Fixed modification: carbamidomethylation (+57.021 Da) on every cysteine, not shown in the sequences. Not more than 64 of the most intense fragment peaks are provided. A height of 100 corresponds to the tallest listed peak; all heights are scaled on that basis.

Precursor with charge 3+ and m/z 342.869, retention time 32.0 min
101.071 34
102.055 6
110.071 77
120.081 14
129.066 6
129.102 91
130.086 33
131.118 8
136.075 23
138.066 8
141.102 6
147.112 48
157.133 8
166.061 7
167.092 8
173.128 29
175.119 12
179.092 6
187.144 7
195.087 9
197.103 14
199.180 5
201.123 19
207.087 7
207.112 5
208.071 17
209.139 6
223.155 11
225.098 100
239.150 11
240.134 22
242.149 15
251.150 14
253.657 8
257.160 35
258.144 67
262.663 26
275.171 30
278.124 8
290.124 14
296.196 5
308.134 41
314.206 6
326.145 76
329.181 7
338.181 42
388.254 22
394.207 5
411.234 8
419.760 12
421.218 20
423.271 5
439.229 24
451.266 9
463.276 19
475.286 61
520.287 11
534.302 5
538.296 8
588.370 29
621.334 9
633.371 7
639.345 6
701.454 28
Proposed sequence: TSHILSLQK
Probability: 99%
Modifications: none
Molecular formula: C45H79N13O14
Monoisotopic mass: 1025.5869 Da
Bond coverage: 8 of 8
From protein: Golgin subfamily B member 1 (GOLGB1, Q14789)
Protein positions: 378-386
Order not shown by the fragments: none
Fragment annotation: 225.098 (internal SH); 129.102 (y1-H2O); 110.071 (Imm-H); 326.145 (b3); 258.144 (y2-NH3); 475.286 (y4); 147.112 (y1); 338.181 (internal SHI); 308.134 (b3-H2O); 257.160 (y2-H2O); 101.071 (Imm-Q); 130.086 (y1-NH3); 275.171 (y2); 588.370 (y5); 173.128 (internal LS-CO); 701.454 (y6); 439.229 (b4); 388.254 (y3); 421.218 (b4-H2O); 201.123 (internal LS); 463.276 (y8++); 242.149 (internal LQ); 197.103 (internal SH-CO); 251.150 (internal HI); 419.760 (y7++); 223.155 (internal HI-CO); 451.266 (internal SHIL); 621.334 (b6-H2O); 411.234 (a4); 329.181 (internal SLQ); 207.087 (internal SH-H2O); 639.345 (b6); 314.206 (internal ILS); 296.196 (internal ILS-H2O); 534.302 (b5-H2O)

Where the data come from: The material is from Homo sapiens. Sample details: method: strong cation exchange fractionation; extract: strong cation exchange peptide fraction; fraction: SCX fraction X. Protein cleavage by trypsin. Fragmentation | HCD.